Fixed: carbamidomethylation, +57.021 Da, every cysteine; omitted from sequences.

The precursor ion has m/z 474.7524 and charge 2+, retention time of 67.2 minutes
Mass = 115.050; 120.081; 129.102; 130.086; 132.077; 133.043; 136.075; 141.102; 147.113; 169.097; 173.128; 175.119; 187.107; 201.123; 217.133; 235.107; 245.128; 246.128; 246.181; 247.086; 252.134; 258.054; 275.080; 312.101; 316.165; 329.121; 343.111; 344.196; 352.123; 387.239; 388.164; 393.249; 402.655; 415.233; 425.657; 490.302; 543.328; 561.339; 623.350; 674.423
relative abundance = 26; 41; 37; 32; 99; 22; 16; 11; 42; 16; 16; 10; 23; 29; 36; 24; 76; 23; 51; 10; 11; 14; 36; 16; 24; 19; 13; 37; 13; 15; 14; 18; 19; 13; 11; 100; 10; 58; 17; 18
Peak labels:
| m/z | ion |
|---|---|
| 490.30 | y(4) |
| 561.34 | y(5) |
| 246.18 | y(2) |
| 147.11 | y(1) |
| 120.08 | imm. F |
| 344.20 | internal PFV |
| 129.10 | y(1)-18 |
| 275.08 | b(2) |
| 130.09 | y(1)-17 |
| 316.17 | internal APF |
| 133.04 | imm. C(cam) |
| 393.25 | y(3) |
| 674.42 | y(6) |
| 258.05 | b(2)-17 |
| 388.16 | b(3) |
| 415.23 | internal APFV |
| 247.09 | a(2) |
Possible identities:
* NCLAPFVK 0.99
Mods: only the fixed ones
Theoretical neutral mass: 947.4899 Da
Matched intensity: 51%
Measured neutral mass: 947.490 Da
Order not shown by the fragments: N1-C2

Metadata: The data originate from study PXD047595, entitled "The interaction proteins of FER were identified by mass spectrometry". The sample under study is from Arabidopsis thaliana. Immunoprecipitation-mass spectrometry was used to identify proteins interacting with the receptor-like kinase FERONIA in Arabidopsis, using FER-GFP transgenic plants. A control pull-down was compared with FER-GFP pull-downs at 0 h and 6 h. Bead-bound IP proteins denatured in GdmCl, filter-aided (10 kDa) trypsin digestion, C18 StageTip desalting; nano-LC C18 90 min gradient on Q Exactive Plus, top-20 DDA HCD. Digestion: trypsin. Precursors were fragmented using HCD; instrument: Q Exactive Plus.